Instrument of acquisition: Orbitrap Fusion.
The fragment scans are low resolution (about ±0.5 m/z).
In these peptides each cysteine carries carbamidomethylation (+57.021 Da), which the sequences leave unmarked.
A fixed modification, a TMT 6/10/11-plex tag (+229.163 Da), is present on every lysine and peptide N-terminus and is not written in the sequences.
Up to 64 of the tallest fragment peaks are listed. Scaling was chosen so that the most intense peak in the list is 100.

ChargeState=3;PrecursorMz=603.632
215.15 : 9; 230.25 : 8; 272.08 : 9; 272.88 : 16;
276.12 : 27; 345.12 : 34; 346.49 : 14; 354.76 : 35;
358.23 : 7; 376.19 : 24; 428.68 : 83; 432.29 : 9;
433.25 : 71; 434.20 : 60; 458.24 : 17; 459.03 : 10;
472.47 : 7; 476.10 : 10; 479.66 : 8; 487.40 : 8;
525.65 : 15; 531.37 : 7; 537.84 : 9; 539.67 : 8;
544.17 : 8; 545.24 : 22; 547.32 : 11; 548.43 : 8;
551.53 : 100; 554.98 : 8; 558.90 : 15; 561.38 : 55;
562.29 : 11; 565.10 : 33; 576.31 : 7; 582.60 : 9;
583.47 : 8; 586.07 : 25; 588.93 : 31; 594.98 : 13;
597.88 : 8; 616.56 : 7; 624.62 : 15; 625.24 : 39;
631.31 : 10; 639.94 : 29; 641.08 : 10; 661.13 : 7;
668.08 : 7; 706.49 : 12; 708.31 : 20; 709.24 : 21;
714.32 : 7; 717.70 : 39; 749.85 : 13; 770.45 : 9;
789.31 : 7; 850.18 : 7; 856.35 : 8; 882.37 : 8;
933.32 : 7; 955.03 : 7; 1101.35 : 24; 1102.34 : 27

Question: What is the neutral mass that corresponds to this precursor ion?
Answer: Result 1807.874 Da; calc: (m/z − 1.00728) × 3.

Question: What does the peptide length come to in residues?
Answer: The peptide has 11 residues.

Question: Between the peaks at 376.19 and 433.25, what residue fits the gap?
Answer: The gap amounts to 57.06; the matching residue is glycine (G) at residue mass 57.02.

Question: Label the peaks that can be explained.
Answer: y1 376.19, y2 433.25, y3 561.38, y4 708.31, y4 2+ 354.76, y7 2+ 547.32, b7 1101.35, b7 2+ 551.53, b8 2+ 625.24, b10 2+ 717.70, y1-H2O 358.23, b6-H3PO4 856.35, b9-H3PO4 2+ 639.94, y5 2+ or b6-H3PO4 2+ 428.68, precursor-H2O 3+ 597.88, y3 iso1 562.29

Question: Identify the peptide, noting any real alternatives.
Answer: {"M(+15.99)NPQS(+79.97)AFFQGK": 0.99}